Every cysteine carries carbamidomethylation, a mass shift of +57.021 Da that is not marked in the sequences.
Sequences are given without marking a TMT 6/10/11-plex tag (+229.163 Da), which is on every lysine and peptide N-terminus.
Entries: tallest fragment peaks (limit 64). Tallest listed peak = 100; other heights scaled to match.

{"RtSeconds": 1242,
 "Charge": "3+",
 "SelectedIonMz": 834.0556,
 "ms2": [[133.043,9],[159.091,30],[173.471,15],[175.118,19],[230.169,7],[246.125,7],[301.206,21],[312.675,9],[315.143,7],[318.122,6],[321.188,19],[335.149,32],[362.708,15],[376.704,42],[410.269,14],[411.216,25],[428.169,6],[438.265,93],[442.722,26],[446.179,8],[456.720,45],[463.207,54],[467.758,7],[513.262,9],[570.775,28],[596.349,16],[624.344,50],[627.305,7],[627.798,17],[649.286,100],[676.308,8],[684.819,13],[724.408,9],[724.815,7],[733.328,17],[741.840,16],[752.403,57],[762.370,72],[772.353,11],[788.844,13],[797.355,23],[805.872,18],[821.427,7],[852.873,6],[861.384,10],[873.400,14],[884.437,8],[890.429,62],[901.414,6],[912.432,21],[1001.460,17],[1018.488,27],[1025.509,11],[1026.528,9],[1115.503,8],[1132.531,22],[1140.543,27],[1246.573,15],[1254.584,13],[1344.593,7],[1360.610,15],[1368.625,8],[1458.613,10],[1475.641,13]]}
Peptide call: AHWQCLDNNNQQLWQCR
Estimated probability: 0.99
Formula: C103[13C]4H159N34[15N]O31S2
Monoisotopic mass: 2499.1487 Da
Backbone bonds with an ion: 16 of 16
Protein match: NADH-ubiquinone oxidoreductase (CTHT_0010950, G0S0R3)
Residues: 97-113
Protein's organism: Chaetomium thermophilum
Neutral mass: 2499.145 Da
Residues the ladder does not order: none
Marked peaks:
- 649.286: y4
- 438.265: b2
- 762.370: y5
- 890.429: y6
- 752.403: b4
- 463.207: y3
- 624.344: b3
- 456.720: b5^2+
- 376.704: b4^2+
- 335.149: y2
- 159.091: imm. W
- 570.775: b7^2+
- 1018.488: y7
- 1140.543: b7
- 797.355: b11-NH3^2+
- 1132.531: y8
- 912.432: b5
- 301.206: b1
- 175.118: y1
- 805.872: b11^2+
- 1001.460: y7-NH3
- 733.328: b10-NH3^2+
- 627.798: b8^2+
- 596.349: a3
- 741.840: b10^2+
- 1246.573: y9
- 1360.610: y10
- 410.269: a2
- 873.400: y6-NH3
- 1475.641: y11
- 1254.584: b8
- 684.819: b9^2+
- 1025.509: b6
- 861.384: b12-NH3^2+
- 1458.613: y11-NH3
- 724.408: a4
- 312.675: b3^2+
- 133.043: imm. C(cam)
- 513.262: b6^2+
- 676.308: b9-NH3^2+
- 1368.625: b9
- 1115.503: y8-NH3
- 446.179: y3-NH3
- 884.437: a5
- 230.169: tag ion
- 315.143: int WQ
- 318.122: y2-NH3

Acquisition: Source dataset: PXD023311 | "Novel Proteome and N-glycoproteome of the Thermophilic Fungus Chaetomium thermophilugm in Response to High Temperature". The sample analysed here came from Thermochaetoides thermophila. Digestion enzyme: trypsin. Data were collected with HCD fragmentation on Q Exactive Plus.